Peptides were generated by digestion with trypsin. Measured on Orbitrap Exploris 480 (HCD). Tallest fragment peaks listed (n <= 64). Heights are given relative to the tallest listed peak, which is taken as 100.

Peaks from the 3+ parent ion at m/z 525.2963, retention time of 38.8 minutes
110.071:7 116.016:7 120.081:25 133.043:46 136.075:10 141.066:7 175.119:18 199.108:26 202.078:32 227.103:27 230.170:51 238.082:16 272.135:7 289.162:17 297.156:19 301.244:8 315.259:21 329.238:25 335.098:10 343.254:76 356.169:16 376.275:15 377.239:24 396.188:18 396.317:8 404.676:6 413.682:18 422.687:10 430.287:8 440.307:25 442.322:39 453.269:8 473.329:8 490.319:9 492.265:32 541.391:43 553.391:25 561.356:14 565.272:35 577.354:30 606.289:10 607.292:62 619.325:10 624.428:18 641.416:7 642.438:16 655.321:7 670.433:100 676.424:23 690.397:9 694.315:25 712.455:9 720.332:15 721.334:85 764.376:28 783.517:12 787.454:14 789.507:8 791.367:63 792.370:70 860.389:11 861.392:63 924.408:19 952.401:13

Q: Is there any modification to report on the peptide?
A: Yes, it bears a TMT 6/10/11-plex tag on the N-terminus.

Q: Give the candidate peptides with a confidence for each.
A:
  [+229.1629]-VIVELPEFENR: 99%

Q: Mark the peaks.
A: 175.119 [y1 +R], 289.162 [y2 +N], 565.272 [y4 +FE], 694.315 [y5 +E], 791.367 [y6 +P], 396.188 [y6++], 329.238 [b1 +[+229.1629]-V], 442.322 [b2 +I], 541.391 [b3 +V], 670.433 [b4 +E], 783.517 [b5 +L], 272.135 [y2-NH3], 301.244 [a1], 642.438 [a4], 120.081 [imm F], 230.170 [cleaved tag]

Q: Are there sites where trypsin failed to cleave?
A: No site was missed.